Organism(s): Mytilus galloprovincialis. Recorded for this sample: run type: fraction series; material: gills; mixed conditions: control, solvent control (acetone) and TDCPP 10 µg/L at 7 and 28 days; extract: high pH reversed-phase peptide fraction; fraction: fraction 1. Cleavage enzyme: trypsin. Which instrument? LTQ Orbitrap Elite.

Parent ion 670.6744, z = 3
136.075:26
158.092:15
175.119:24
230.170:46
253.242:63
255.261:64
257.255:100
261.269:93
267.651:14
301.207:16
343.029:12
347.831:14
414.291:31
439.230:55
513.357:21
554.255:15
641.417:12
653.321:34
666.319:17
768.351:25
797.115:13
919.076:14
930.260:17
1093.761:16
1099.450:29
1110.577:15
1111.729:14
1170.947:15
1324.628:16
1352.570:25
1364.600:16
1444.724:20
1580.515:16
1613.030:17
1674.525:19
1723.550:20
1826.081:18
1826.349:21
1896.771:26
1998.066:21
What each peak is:
- y1 +R, 175.119
- y3 +YT, 439.230
- y4 +D, 554.255
- y5 +V, 653.321
- y6 +D, 768.351
- y9 +DTD, 1099.450
- b1 +(+229.16)-A, 301.207
- b2 +L, 414.291
- b3 +V, 513.357
- b4 +Q, 641.417
- y1-NH3, 158.092
- y12-NH3, 1352.570
- immonium Y, 136.075
- whole tag, 230.170
Interpretation: (+229.16)-ALVQGGRDTDDVDYTR, 99%
Theoretical neutral mass: 2009.0017 Da
Matched intensity: 35%
Bond coverage: 10 of 15
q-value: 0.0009
Neutral mass: 2009.001 Da
Stretches of unproven order: G5-R7, D8-D10, Y14-T15